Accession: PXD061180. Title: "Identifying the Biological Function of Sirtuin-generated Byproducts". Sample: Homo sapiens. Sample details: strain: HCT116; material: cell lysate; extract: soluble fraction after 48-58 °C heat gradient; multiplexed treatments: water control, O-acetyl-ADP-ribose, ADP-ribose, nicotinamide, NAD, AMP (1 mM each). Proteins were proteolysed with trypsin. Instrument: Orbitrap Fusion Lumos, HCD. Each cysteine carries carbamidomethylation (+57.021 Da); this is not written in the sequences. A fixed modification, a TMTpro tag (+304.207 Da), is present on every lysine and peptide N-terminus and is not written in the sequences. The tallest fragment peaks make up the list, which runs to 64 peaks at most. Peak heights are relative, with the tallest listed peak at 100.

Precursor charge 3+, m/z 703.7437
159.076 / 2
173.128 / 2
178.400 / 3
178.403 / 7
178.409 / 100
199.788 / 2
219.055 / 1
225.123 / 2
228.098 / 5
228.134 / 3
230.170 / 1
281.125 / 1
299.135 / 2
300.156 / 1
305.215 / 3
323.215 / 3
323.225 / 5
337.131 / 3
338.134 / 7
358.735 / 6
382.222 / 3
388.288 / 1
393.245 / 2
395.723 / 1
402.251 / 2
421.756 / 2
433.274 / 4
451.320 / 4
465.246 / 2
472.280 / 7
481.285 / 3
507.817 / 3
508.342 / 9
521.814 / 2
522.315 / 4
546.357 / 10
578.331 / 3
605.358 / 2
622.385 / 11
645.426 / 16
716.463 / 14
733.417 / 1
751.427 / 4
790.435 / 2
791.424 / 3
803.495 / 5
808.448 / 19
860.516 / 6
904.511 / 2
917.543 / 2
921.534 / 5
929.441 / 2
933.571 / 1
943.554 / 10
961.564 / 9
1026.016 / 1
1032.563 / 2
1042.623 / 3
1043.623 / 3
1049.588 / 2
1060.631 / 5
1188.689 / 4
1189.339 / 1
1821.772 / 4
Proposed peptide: QLVASGTVQLGENGK, 99%
PTMs: only the fixed ones
Calculated mass: 2108.2087 Da
Matched intensity: 46%
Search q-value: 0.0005
From protein: Trifunctional purine biosynthetic protein adenosine-3 (GART, P22102)
Organism: Homo sapiens
Precursor neutral mass: 2108.209 Da
Cleavage: one end was not made by the enzyme
Ion assignments: {"451.320": "y1 +K", "508.342": "y2 +G", "622.385": "y3 +N", "751.427": "y4 +E", "808.448": "y5 +G", "921.534": "y6 +L", "1049.588": "y7 +Q", "433.274": "b1 +Q", "546.357": "b2 +L", "645.426": "b3 +V", "716.463": "b4 +A", "803.495": "b5 +S", "860.516": "b6 +G", "961.564": "b7 +T", "1060.631": "b8 +V", "1188.689": "b9 +Q", "605.358": "y3-NH3", "733.417": "y4-H2O", "790.435": "y5-H2O", "791.424": "y5-NH3", "395.723": "y5-H2O(2+)", "904.511": "y6-NH3", "1032.563": "y7-NH3", "943.554": "b7-H2O", "1042.623": "b8-H2O", "933.571": "a7", "159.076": "int. AS", "228.134": "int. VQ", "300.156": "int. LGE", "305.215": "cleaved tag", "1043.623": "b8-H2O 13C"}